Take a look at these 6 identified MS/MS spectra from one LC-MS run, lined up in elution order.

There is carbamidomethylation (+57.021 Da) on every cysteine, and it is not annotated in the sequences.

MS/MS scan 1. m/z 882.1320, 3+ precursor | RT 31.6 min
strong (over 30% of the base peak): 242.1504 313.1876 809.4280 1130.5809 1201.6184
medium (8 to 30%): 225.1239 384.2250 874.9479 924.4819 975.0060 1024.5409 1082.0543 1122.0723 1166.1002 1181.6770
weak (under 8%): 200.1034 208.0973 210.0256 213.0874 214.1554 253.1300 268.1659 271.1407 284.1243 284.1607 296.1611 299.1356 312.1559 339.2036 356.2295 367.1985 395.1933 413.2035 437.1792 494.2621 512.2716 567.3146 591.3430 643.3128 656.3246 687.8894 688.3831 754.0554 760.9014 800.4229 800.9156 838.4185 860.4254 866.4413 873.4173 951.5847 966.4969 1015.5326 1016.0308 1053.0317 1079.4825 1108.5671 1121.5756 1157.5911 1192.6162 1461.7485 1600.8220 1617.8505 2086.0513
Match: LQAAPDVTVMPHSDTEAVIHTVRR selected as M+1 (confident)
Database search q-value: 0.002
Matched peaks:
- internal QA, 200.1034
- internal PD, 213.0874
- a(2), 214.1554
- b(2)-NH3, 225.1239
- b(2), 242.1504
- internal QAA, 271.1407
- internal APD, 284.1243
- b(3)-NH3, 296.1611
- internal PDV, 312.1559
- b(3), 313.1876
- a(4), 356.2295
- b(4)-NH3, 367.1985
- b(4), 384.2250
- internal PDVT, 413.2035
- internal PHSD, 437.1792
- internal PDVTV, 512.2716
- y(10)++, 591.3430
- internal PDVTVM, 643.3128
- y(13)++, 760.9014
- y(14)-H2O++, 800.4229
- y(14)-NH3++, 800.9156
- y(14)++, 809.4280
- y(15)-NH3++, 866.4413
- b(17)-H2O++, 873.4173
- y(15)++, 874.9479
- y(16)++, 924.4819
- y(8), 951.5847
- y(17)-NH3++, 966.4969
- y(17)++, 975.0060
- y(18)-H2O++, 1015.5326
- y(18)-NH3++, 1016.0308
- y(18)++, 1024.5409
- y(19)++, 1082.0543
- y(20)-H2O++, 1121.5756
- y(20)-NH3++, 1122.0723
- y(20)++, 1130.5809
- y(21)-NH3++, 1157.5911
- y(21)++, 1166.1002
- y(10), 1181.6770
- y(22)-H2O++, 1192.6162
- y(22)++, 1201.6184
- y(14)-NH3, 1600.8220
- y(14), 1617.8505

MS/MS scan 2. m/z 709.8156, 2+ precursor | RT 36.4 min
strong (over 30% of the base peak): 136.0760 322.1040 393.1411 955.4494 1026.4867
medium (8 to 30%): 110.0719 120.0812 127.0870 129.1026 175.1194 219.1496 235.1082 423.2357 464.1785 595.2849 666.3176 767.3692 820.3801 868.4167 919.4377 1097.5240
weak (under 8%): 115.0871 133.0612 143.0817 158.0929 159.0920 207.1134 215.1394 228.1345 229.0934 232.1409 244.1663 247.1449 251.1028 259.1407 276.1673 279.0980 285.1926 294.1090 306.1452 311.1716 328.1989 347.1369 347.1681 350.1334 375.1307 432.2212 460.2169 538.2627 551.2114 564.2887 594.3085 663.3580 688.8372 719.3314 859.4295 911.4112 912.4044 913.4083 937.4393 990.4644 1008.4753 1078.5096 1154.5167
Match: (carb)-DYAASTTAGDFTR (fairly confident)
Error: +4.0 ppm | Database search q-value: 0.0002
Matched peaks:
- internal AA-CO, 115.0871
- imm F, 120.0812
- imm Y, 136.0760
- internal AA, 143.0817
- y(1)-NH3, 158.0929
- y(1), 175.1194
- internal YA-CO, 207.1134
- internal YA, 235.1082
- y(2)-NH3, 259.1407
- y(2), 276.1673
- a(2), 294.1090
- internal YAA, 306.1452
- b(2), 322.1040
- b(3)-H2O, 375.1307
- b(3), 393.1411
- y(3), 423.2357
- b(4), 464.1785
- y(4), 538.2627
- b(5), 551.2114
- y(5), 595.2849
- y(6), 666.3176
- y(7), 767.3692
- y(8), 868.4167
- y(9)-H2O, 937.4393
- y(9), 955.4494
- y(10)-H2O, 1008.4753
- y(10), 1026.4867
- y(11), 1097.5240

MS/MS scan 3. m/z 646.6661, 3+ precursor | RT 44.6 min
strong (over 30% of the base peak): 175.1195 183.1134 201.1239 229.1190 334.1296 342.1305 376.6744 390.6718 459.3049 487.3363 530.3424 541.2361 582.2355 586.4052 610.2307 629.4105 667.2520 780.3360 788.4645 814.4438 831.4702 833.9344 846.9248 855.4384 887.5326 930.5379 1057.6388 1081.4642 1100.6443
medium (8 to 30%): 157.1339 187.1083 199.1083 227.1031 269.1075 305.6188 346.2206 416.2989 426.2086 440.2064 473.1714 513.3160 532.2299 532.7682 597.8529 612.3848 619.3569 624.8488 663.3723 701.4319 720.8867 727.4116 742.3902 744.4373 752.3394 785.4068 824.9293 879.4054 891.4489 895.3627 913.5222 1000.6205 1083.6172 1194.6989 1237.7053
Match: IDPEDMHGLVSDVAIK(carb)R (fairly confident)
Error: +4.5 ppm | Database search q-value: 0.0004
Matched peaks:
- y(1), 175.1195
- a(2), 201.1239
- b(2), 229.1190
- internal DPE, 342.1305
- y(2), 346.2206
- y(3), 459.3049
- internal PEDM, 473.1714
- y(4)-NH3, 513.3160
- y(4), 530.3424
- internal PEDMH, 610.2307
- y(5)-NH3, 612.3848
- y(11)++, 619.3569
- y(5), 629.4105
- internal PEDMHG, 667.2520
- y(6)-NH3, 727.4116
- y(13)++, 742.3902
- y(6), 744.4373
- y(7)-NH3, 814.4438
- y(7), 831.4702
- y(15)-NH3++, 846.9248
- y(15)++, 855.4384
- b(8), 895.3627
- y(8), 930.5379
- y(10)-NH3, 1083.6172
- y(10), 1100.6443
- y(11), 1237.7053

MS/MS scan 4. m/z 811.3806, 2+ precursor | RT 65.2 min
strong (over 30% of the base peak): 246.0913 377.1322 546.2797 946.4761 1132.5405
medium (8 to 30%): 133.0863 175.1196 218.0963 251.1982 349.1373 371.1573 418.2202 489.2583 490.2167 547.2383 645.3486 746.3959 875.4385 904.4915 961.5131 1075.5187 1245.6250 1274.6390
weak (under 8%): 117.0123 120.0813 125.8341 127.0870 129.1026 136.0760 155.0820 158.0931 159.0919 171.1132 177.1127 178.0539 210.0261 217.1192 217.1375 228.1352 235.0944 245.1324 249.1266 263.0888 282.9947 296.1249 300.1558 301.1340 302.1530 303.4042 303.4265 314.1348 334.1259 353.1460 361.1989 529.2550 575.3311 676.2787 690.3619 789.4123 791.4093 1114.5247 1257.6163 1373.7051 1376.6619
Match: (carb)-AMMLGEAETVGAGWR (fairly confident)
Error: +4.8 ppm | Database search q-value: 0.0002
Matched peaks:
- y(1)-NH3, 158.0931
- imm W, 159.0919
- internal LG, 171.1132
- y(1), 175.1196
- internal ML-CO, 217.1375
- a(2), 218.0963
- internal VGA, 228.1352
- internal MM-CO, 235.0944
- internal ML, 245.1324
- b(2), 246.0913
- internal MM, 263.0888
- internal LGE, 300.1558
- internal MLG, 302.1530
- a(3), 349.1373
- y(2), 361.1989
- b(3), 377.1322
- y(3), 418.2202
- y(4), 489.2583
- b(4), 490.2167
- y(5)-NH3, 529.2550
- y(5), 546.2797
- b(5), 547.2383
- y(6), 645.3486
- b(6), 676.2787
- y(7), 746.3959
- y(8), 875.4385
- y(9), 946.4761
- y(10), 1075.5187
- y(11)-H2O, 1114.5247
- y(11), 1132.5405
- y(12), 1245.6250
- y(13), 1376.6619

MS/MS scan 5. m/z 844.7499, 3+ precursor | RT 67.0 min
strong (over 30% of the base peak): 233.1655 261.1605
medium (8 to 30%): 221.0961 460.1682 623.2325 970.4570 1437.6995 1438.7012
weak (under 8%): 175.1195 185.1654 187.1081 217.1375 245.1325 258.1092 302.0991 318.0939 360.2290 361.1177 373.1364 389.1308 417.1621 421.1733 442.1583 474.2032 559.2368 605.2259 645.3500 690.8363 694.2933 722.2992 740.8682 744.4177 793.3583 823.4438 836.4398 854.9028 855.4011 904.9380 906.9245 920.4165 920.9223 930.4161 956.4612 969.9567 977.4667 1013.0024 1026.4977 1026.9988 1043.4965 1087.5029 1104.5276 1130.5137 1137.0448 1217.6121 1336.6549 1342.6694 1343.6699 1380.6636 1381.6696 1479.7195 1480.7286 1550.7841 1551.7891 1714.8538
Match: FLVSDDAAYITGHVLHVN(deam)GGMLMA (fairly confident)
Error: +3.6 ppm | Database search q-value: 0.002
Matched peaks:
- internal VS, 187.1081
- internal ML-CO, 217.1375
- y(2), 221.0961
- a(2), 233.1655
- internal ML, 245.1325
- internal DAA, 258.1092
- b(2), 261.1605
- internal DDA, 302.0991
- internal SDD, 318.0939
- b(3), 360.2290
- internal N(deam)GGM, 361.1177
- internal DDAA, 373.1364
- internal SDDA, 389.1308
- internal VSDD, 417.1621
- internal DAAY, 421.1733
- y(7), 694.2933
- y(8), 793.3583
- y(9), 930.4161
- y(19)-NH3++, 977.4667
- y(10), 1043.4965
- y(13), 1336.6549
- y(14), 1437.6995
- y(14) iso1, 1438.7012
- y(15), 1550.7841
- y(15) iso1, 1551.7891

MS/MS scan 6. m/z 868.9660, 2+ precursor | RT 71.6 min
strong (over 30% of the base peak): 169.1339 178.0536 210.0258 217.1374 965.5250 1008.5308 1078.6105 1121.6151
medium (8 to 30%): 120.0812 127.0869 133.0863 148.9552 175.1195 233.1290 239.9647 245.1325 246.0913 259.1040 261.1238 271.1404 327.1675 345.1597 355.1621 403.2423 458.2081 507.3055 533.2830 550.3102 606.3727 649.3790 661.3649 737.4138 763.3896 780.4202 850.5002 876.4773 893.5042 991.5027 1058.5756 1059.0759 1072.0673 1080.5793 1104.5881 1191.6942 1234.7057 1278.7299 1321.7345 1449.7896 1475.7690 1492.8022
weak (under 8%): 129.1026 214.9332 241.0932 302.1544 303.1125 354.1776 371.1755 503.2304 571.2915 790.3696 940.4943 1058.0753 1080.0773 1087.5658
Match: LMGNSLLDLMVFGK(carb)R (fairly confident)
Error: +3.5 ppm | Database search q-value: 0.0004
Matched peaks:
- imm F, 120.0812
- y(1), 175.1195
- a(2), 217.1374
- internal GNS-H2O, 241.0932
- b(2), 245.1325
- internal GNS, 259.1040
- b(3), 302.1544
- internal MGN, 303.1125
- y(3), 403.2423
- b(5), 503.2304
- y(4)-NH3, 533.2830
- y(4), 550.3102
- y(5), 649.3790
- y(11)++, 661.3649
- y(6)-NH3, 763.3896
- y(6), 780.4202
- y(7)-NH3, 876.4773
- y(7), 893.5042
- y(8)-NH3, 991.5027
- y(8), 1008.5308
- y(9)-NH3, 1104.5881
- y(9), 1121.6151
- y(10), 1234.7057
- y(11), 1321.7345
- y(13)-NH3, 1475.7690
- y(13), 1492.8022

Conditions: Sample origin: Candidatus Nitrospira inopinata. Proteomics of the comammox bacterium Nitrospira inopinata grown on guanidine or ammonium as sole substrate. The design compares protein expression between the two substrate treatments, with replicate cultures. Cells lysed in urea/thiourea, reduced with DTT, alkylated with iodoacetamide, trypsin digested, desalted on C18 ZipTips; nanoLC-MS on Q Exactive HF, Orbitrap MS 350-1550 m/z at 120,000 resolution. Peptides were generated by digestion with trypsin. Spectra from Q Exactive HF, fragmentation method HCD.